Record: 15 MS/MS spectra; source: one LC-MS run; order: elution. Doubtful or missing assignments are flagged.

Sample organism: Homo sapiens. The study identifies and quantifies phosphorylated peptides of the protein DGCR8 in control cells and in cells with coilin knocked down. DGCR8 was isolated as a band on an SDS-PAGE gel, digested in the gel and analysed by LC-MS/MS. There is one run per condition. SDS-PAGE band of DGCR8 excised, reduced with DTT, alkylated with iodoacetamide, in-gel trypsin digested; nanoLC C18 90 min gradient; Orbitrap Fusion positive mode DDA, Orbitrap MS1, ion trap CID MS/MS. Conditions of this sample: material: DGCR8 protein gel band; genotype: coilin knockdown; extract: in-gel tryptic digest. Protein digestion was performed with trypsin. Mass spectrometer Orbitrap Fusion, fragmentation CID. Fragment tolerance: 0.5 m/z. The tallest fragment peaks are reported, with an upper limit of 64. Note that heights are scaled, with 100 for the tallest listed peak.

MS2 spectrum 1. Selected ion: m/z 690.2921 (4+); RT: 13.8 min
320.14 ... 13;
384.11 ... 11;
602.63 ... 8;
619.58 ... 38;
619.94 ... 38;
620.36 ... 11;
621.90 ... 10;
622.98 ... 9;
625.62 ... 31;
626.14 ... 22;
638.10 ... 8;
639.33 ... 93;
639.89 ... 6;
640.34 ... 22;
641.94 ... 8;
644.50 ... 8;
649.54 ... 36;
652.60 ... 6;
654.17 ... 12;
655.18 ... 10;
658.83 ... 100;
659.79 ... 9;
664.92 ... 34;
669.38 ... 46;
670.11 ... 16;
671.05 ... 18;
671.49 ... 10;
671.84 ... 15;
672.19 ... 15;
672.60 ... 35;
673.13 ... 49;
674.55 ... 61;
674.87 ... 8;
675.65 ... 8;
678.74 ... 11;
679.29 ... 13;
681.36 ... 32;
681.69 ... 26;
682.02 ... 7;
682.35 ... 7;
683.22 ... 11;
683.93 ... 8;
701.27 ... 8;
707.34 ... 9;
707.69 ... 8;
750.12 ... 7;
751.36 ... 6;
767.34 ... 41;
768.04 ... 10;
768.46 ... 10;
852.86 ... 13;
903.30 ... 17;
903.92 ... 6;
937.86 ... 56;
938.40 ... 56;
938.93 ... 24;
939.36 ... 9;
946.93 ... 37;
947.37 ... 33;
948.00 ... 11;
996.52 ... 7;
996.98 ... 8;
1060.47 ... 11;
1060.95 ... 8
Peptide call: TEEKYGGDSDHPSDGETSVQPM[+31.9898]MTK (prob. 0.20) or TEEKYGGDSDHPSDGETSVQPMM[+31.9898]TK (prob. 0.15)
Peak labels (top candidate): 320.14: y5++; 639.33: y5; 658.83: b12++; 664.92: b19+++; 767.34: y6; 852.86: b16++; 903.30: b17++; 946.93: b18++; 996.52: b19++; 1060.47: b20++

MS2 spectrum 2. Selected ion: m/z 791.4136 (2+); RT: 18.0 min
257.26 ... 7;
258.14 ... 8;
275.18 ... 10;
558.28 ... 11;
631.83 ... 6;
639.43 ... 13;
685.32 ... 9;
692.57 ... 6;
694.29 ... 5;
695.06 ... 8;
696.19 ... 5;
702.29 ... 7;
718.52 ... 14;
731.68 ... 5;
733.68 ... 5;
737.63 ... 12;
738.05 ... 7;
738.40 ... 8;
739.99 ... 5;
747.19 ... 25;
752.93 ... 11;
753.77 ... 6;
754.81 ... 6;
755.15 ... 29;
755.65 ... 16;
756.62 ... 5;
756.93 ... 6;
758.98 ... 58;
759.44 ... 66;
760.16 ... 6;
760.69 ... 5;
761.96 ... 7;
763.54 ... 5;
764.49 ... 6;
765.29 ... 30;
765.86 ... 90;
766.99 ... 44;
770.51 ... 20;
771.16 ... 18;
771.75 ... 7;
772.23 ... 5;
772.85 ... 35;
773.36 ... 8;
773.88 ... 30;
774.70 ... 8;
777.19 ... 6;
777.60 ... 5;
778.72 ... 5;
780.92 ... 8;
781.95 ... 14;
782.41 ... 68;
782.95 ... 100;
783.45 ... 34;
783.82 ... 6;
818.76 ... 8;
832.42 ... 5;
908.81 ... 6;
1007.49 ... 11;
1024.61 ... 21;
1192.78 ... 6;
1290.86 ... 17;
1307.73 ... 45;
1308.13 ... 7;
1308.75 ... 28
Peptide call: unidentified

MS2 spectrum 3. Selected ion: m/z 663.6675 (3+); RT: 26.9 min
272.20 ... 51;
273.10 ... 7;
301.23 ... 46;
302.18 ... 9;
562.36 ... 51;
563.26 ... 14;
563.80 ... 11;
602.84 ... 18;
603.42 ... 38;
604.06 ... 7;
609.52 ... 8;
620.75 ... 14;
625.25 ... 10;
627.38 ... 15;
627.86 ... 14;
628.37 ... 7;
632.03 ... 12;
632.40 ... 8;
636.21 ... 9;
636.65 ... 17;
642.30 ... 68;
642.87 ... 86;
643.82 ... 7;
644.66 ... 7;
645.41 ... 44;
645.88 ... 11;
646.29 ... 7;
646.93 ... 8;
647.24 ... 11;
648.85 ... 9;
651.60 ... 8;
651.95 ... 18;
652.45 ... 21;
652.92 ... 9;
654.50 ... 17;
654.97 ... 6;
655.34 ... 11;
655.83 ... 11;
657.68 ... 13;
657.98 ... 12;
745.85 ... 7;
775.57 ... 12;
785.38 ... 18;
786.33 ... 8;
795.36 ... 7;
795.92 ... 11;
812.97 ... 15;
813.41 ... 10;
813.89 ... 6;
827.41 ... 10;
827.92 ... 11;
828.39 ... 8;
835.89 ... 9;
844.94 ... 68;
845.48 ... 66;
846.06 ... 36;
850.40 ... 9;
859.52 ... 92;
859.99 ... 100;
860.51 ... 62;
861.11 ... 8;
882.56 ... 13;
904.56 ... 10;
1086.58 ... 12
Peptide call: RN[+0.9840]HGM[+15.9949]GDTSIKFEVVPGK (prob. 0.20) or R[+0.9840]NHGM[+15.9949]GDTSIKFEVVPGK (prob. 0.10)
Peak labels (top candidate): 272.20: b2; 301.23: y3; 602.84: y11++; 651.60: y12-H2O++; 657.98: precursor-H2O+++; 745.85: b13++; 775.57: y7; 785.38: b7; 786.33: b7 M+1; 795.36: b14++; 844.94: b15++; 859.52: y16++; 1086.58: b10

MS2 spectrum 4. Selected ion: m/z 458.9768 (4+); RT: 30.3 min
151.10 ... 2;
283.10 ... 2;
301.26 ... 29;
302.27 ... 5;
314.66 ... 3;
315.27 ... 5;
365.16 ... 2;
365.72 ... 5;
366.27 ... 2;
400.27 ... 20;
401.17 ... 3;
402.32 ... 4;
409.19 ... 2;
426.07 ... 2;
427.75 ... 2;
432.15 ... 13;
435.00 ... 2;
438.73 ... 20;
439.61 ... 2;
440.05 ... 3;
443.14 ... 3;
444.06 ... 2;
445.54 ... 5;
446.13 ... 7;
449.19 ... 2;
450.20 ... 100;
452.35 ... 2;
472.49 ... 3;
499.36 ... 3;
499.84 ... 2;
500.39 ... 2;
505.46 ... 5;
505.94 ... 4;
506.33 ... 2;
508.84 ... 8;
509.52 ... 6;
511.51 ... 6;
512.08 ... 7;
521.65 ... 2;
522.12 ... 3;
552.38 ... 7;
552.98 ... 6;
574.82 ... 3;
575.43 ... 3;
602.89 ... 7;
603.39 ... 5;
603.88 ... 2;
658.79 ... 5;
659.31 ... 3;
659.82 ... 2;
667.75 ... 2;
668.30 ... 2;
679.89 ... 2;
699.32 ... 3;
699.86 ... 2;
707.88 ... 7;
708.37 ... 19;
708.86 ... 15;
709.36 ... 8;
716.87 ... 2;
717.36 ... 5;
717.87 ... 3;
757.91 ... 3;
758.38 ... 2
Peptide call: N[+0.9840]HGM[+15.9949]GDTSIKFEVVPGK (prob. 0.80) or N[+0.9840]H[+15.9949]GMGDTSIKFEVVPGK (prob. 0.15)
Peak labels (top candidate): 301.26: y3; 400.27: y4; 401.17: y4 M+1; 499.36: y5; 552.38: y10++; 602.89: y11++; 708.37: b13-H2O++; 717.36: b13++

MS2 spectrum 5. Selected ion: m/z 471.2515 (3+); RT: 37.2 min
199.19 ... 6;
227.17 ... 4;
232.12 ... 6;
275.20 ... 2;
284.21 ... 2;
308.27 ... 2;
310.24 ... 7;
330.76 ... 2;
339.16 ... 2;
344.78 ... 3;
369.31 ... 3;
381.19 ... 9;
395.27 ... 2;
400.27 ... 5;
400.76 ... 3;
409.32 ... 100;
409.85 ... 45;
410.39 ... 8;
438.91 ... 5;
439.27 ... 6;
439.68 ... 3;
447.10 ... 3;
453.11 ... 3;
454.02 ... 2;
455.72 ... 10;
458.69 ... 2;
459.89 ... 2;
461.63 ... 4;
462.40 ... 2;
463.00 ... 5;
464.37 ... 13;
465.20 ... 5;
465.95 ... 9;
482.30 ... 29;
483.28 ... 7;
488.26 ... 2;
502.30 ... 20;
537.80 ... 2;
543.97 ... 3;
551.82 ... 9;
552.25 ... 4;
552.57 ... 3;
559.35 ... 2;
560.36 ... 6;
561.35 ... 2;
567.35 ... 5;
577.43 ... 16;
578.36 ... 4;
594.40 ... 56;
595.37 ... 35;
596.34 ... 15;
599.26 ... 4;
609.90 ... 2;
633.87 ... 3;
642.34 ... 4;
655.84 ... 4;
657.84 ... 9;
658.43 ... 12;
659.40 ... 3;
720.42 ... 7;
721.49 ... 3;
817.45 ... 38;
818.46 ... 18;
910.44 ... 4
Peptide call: PPLSSIPC[+57.0215]LHYK (prob. 0.99)
Peak labels: 308.27: b3; 310.24: y2; 395.27: b4; 409.32: y6++; 464.37: b5-H2O; 465.20: b5-H2O M+1; 465.95: y7++; 482.30: b5; 551.82: b10++; 560.36: y4; 561.35: y4 M+1; 577.43: b6-H2O; 578.36: b6-H2O M+1; 657.84: y11++; 720.42: y5; 721.49: y5 M+1; 817.45: y6; 818.46: y6 M+1

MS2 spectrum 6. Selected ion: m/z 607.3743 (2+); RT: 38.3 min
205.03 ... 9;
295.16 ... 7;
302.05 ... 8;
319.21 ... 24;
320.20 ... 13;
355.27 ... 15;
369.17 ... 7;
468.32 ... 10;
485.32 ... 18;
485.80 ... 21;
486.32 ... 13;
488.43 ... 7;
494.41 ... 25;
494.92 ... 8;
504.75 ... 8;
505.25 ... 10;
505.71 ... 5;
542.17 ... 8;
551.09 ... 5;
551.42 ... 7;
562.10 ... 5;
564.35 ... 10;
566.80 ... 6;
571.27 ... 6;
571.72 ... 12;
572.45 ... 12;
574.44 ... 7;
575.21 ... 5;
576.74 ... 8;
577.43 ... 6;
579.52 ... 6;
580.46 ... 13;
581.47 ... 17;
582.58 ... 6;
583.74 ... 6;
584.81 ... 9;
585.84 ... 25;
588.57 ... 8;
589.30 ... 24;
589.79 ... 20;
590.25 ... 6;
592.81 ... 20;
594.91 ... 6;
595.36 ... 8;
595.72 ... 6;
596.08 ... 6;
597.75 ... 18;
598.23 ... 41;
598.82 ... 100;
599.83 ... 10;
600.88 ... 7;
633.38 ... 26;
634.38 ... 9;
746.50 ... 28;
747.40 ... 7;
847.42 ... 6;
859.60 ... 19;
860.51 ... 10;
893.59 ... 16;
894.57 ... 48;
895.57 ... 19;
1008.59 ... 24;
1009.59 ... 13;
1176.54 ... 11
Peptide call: ILQLLH[+15.9949]PHVK (prob. 0.25) or ILQLLHPH[+15.9949]VK (prob. 0.25) or ILQLLHP[+15.9949]HVK (prob. 0.10)
Peak labels (top candidate): 355.27: b3; 468.32: b4; 494.41: y8++; 551.09: y9++; 564.35: b5-NH3; 581.47: b5; 582.58: b5 M+1; 598.82: precursor-H2O++; 633.38: y5; 634.38: y5 M+1; 746.50: y6; 747.40: y6 M+1; 859.60: y7; 860.51: y7 M+1

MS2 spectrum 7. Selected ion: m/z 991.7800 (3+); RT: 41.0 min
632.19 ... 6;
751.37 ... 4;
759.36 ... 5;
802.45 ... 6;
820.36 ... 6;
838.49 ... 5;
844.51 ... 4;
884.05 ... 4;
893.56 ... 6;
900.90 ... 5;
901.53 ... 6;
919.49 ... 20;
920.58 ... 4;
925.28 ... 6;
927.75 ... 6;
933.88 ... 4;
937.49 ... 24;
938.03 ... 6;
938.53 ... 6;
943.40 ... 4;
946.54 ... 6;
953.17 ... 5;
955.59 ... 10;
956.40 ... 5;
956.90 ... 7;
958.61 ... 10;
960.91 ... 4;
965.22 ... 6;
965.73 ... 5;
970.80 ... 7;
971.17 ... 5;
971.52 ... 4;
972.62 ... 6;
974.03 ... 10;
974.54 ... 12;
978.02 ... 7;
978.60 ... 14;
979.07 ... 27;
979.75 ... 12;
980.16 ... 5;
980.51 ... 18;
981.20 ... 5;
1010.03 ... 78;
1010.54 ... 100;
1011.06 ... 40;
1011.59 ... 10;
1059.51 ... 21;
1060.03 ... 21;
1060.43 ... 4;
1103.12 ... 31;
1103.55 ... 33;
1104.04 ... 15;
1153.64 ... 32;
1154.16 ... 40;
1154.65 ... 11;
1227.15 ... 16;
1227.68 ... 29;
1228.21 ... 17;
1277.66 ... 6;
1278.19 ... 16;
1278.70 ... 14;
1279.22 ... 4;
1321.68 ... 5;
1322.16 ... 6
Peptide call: SSASSTFTSVPSM[+15.9949]GIGMM[+31.9898]FSTPTDNTKR (prob. 0.25) or SSASSTFTSVPSM[+15.9949]GIGM[+31.9898]MFSTPTDNTKR (prob. 0.10)
Peak labels (top candidate): 751.37: b8-H2O; 844.51: y15++; 937.49: b10-H2O; 955.59: b10; 956.40: b10 M+1; 978.02: b19++; 1010.03: y18++; 1059.51: y19++; 1103.12: y20++; 1153.64: y21++; 1227.15: y22++; 1277.66: y23++

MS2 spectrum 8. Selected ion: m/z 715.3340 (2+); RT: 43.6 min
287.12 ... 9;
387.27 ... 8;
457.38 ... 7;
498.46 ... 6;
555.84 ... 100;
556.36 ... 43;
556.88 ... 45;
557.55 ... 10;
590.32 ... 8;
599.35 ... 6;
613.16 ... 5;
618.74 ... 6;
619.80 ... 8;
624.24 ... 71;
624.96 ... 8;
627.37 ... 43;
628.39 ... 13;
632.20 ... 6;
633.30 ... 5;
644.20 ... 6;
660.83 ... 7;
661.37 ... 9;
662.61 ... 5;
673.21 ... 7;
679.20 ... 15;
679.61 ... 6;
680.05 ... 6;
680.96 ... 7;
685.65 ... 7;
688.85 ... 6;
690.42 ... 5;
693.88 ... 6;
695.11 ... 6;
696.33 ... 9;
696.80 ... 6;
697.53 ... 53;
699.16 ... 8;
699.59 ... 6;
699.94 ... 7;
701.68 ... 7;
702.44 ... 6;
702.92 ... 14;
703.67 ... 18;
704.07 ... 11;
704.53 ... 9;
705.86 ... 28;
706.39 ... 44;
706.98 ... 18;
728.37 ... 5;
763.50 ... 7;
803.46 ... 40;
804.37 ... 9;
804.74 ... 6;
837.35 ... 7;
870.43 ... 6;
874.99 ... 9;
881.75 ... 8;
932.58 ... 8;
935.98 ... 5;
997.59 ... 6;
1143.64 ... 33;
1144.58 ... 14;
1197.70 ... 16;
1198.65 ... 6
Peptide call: SAQPGGEPLC[+57.0215]TVDV (prob. 0.99)
Peak labels: 287.12: b3; 498.46: b6; 599.35: a7; 627.37: b7; 628.39: b7 M+1; 696.33: a8; 803.46: y7; 804.37: y7 M+1; 837.35: b9; 932.58: y8; 997.59: b10; 1143.64: y11; 1144.58: y11 M+1; 1197.70: b12; 1198.65: b12 M+1

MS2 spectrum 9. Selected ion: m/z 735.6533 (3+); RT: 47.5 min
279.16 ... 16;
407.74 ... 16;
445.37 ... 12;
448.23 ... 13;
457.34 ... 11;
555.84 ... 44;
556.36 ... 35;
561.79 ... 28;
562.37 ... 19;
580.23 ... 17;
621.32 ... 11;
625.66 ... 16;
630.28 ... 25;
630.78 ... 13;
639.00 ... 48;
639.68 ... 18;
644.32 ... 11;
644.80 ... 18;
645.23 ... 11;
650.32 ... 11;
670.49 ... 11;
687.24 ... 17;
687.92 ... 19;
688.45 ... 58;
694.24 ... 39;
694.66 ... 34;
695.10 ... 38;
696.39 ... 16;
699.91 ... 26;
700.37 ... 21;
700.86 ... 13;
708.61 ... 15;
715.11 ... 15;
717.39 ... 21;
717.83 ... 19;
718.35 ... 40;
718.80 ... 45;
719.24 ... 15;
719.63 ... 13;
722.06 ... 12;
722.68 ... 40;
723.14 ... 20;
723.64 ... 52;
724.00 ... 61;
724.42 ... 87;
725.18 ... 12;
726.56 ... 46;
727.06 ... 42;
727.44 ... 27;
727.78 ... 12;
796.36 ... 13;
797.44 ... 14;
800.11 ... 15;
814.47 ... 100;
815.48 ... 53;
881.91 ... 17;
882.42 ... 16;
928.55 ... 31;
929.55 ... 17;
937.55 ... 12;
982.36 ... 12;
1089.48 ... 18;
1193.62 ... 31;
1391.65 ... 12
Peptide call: IM[+31.9898]GFDFC[+57.0215]VSSTNPSEQEPK (prob. 0.35)
Peak labels: 407.74: y7++; 630.28: y5; 639.68: b11++; 696.39: b12++; 700.37: y6-NH3; 717.39: y6; 796.36: y7-H2O or y14-H2O++; 797.44: y7-NH3; 814.47: y7; 815.48: y7 M+1; 928.55: y8; 929.55: y8 M+1; 1089.48: b9; 1391.65: b12

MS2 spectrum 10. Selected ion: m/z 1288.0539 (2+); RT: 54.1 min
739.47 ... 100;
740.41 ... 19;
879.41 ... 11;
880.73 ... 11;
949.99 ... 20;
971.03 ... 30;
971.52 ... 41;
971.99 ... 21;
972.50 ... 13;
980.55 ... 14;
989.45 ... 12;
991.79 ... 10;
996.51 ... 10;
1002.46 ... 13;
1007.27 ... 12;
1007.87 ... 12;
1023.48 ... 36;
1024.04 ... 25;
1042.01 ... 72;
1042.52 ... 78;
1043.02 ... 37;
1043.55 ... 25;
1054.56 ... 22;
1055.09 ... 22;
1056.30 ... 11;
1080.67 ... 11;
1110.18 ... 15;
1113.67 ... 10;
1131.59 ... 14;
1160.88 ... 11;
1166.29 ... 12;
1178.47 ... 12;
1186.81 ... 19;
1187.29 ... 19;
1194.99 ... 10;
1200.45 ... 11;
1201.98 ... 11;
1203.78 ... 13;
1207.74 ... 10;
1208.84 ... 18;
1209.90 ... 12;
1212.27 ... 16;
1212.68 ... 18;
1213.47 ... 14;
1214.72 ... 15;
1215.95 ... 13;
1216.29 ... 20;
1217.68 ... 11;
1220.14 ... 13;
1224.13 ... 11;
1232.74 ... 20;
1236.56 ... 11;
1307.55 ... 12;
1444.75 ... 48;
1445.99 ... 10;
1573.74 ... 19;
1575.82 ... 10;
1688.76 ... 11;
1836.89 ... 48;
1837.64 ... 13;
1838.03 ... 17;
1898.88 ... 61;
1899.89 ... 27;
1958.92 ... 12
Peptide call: SAELEFPLDEPDSM[+31.9898]GADPGPPDEK (prob. 0.40)
Peak labels: 739.47: y7; 740.41: y7 M+1; 949.99: y18++; 1002.46: b9; 1023.48: y19++; 1113.67: b10-H2O; 1131.59: b10; 1232.74: y12; 1444.75: y14; 1573.74: y15; 1575.82: b14-H2O; 1688.76: y16; 1836.89: b17; 1898.88: y18; 1899.89: y18 M+1

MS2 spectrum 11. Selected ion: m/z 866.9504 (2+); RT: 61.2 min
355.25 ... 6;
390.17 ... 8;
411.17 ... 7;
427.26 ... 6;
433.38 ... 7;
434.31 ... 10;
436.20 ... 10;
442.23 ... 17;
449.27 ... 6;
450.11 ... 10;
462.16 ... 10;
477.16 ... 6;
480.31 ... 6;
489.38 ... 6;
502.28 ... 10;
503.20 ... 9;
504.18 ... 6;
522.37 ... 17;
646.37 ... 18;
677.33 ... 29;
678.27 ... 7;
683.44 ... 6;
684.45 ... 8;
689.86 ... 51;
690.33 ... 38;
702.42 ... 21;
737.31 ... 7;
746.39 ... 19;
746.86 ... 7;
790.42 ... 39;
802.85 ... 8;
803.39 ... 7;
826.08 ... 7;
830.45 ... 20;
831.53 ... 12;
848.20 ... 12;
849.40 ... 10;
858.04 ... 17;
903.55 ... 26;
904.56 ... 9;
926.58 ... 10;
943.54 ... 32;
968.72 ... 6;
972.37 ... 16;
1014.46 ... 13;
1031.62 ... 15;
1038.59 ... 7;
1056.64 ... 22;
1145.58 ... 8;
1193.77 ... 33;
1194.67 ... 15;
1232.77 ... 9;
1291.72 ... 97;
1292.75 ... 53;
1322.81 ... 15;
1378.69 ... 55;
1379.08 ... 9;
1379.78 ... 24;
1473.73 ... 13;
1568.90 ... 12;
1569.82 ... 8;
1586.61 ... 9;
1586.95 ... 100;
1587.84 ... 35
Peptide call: AGLLSPYQILHEC[+47.9847]LK (prob. 0.90)
Peak labels: 355.25: b4; 411.17: y3; 442.23: b5; 522.37: b6-NH3 or y4-H2O; 646.37: y10++; 677.33: y5; 678.27: y5 M+1; 684.45: b7-H2O; 689.86: y11++; 702.42: b7; 746.39: y12++; 790.42: y6; 802.85: y13++; 830.45: b8; 831.53: b8 M+1; 858.04: precursor-H2O++; 903.55: y7; 904.56: y7 M+1; 926.58: b9-NH3; 943.54: b9; 1014.46: y8-NH3; 1031.62: y8; 1038.59: b10-H2O; 1056.64: b10; 1193.77: b11; 1194.67: y9; 1291.72: y10; 1292.75: y10 M+1; 1322.81: b12; 1378.69: y11; 1473.73: b13; 1568.90: b14-H2O; 1586.95: b14; 1587.84: b14 M+1

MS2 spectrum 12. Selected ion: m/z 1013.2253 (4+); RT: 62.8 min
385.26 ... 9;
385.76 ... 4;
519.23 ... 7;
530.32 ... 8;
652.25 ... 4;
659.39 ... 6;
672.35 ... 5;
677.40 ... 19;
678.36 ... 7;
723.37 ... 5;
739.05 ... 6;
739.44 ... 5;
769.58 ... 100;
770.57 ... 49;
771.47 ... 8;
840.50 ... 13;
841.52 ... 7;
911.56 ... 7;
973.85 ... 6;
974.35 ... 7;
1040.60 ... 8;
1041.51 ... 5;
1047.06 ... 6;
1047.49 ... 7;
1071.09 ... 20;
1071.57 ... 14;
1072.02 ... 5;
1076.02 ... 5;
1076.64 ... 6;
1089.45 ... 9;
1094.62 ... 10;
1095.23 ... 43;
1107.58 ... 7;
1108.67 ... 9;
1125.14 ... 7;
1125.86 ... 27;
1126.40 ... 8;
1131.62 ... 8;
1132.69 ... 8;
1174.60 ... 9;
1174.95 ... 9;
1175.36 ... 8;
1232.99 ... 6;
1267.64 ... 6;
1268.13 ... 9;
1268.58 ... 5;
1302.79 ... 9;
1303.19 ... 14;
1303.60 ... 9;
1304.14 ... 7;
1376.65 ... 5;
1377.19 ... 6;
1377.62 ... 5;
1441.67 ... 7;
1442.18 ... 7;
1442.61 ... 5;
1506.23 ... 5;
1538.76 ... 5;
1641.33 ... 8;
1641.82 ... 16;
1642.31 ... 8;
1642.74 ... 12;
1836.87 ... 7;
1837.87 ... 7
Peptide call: SAELEFPLDEPDSM[+31.9898]GADPGPPDEKDPLGAEAAPGALGQVK (prob. 0.35)
Peak labels: 385.26: y8++; 530.32: b5; 659.39: b6-H2O; 677.40: b6; 678.36: b6 M+1; 769.58: y8; 770.57: y8 M+1; 840.50: y9; 841.52: y9 M+1; 911.56: y10; 1040.60: y11; 1041.51: y11 M+1; 1094.62: y12-NH3; 1107.58: y23++; 1131.62: b10; 1174.60: y35+++; 1441.67: b27++; 1641.33: b32++; 1836.87: b17; 1837.87: b17 M+1

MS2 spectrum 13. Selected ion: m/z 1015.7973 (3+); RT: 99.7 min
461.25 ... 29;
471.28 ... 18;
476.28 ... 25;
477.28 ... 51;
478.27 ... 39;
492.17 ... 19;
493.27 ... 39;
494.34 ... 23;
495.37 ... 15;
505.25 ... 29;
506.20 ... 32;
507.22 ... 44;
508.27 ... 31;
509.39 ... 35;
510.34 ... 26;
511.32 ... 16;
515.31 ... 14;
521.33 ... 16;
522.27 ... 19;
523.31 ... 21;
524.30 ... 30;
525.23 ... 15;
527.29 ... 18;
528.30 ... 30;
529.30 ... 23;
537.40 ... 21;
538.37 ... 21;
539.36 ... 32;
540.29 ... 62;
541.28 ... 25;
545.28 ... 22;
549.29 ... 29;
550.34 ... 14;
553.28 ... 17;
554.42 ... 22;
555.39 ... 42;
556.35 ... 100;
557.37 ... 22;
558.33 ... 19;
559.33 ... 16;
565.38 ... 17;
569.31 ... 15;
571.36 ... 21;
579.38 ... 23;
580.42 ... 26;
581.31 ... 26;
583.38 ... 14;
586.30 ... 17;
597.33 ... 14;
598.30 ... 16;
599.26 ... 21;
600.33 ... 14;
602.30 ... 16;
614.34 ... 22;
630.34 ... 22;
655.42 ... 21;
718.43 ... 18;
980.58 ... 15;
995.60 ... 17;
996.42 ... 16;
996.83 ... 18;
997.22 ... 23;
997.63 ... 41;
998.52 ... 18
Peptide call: RVEYAVLDELEDFTDNLELDEEGAGGF (prob. 0.55)
Peak labels: 537.40: y6; 718.43: b6

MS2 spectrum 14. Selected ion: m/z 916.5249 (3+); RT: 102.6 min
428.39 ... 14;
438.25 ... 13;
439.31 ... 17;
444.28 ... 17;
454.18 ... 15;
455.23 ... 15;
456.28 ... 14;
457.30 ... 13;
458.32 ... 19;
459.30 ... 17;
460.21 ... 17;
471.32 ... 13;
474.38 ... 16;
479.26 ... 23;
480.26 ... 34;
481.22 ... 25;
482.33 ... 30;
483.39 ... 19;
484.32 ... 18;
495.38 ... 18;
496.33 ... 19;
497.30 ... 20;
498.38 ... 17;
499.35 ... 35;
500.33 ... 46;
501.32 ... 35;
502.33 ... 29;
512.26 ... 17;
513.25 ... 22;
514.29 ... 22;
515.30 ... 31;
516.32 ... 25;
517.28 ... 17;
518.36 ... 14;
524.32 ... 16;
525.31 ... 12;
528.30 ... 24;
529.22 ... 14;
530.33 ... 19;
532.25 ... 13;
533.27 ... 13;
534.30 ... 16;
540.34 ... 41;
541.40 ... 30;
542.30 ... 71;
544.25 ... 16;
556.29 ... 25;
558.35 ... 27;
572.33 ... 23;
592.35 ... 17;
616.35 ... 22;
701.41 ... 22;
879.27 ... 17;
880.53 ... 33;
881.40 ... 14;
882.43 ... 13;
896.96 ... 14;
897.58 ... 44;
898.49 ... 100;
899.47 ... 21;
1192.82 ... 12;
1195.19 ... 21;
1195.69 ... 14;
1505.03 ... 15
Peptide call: none found

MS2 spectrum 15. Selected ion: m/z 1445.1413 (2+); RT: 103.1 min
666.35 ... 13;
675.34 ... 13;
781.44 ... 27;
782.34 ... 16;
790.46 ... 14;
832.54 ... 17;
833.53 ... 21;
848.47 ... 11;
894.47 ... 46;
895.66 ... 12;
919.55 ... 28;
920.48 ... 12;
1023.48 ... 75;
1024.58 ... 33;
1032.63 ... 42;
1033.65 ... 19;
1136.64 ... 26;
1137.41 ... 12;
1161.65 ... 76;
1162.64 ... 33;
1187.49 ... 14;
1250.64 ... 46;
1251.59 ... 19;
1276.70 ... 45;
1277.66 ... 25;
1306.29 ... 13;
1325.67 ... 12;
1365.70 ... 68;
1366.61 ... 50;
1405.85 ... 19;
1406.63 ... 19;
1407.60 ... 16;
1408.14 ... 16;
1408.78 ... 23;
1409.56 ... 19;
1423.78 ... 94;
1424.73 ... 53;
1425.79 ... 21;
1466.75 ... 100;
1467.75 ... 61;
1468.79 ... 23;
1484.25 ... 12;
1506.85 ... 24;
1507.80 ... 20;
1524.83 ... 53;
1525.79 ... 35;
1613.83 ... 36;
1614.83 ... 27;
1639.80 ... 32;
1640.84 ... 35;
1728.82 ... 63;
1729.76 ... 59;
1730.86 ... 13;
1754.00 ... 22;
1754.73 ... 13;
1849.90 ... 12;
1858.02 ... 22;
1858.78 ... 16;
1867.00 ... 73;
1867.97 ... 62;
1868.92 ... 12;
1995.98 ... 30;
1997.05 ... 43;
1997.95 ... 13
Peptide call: VEYAVLDELEDFTDNLELDEEGAGGF (prob. 0.99)
Peak labels: 666.35: y7; 675.34: b6; 781.44: y8; 782.34: y8 M+1; 790.46: b7; 894.47: y9; 895.66: y9 M+1; 919.55: b8; 920.48: b8 M+1; 1023.48: y10; 1024.58: y10 M+1; 1032.63: b9; 1033.65: b9 M+1; 1136.64: y11; 1161.65: b10; 1162.64: b10 M+1; 1250.64: y12; 1251.59: y12 M+1; 1276.70: b11; 1277.66: b11 M+1; 1365.70: y13; 1366.61: y13 M+1; 1405.85: b12-H2O; 1423.78: b12; 1424.73: b12 M+1; 1466.75: y14; 1467.75: y14 M+1; 1506.85: b13-H2O; 1507.80: b13-H2O M+1; 1524.83: b13; 1525.79: b13 M+1; 1613.83: y15; 1614.83: y15 M+1; 1639.80: b14; 1640.84: b14 M+1; 1728.82: y16; 1729.76: y16 M+1; 1754.00: b15; 1849.90: b16-NH3; 1867.00: b16; 1867.97: b16 M+1; 1995.98: b17; 1997.05: b17 M+1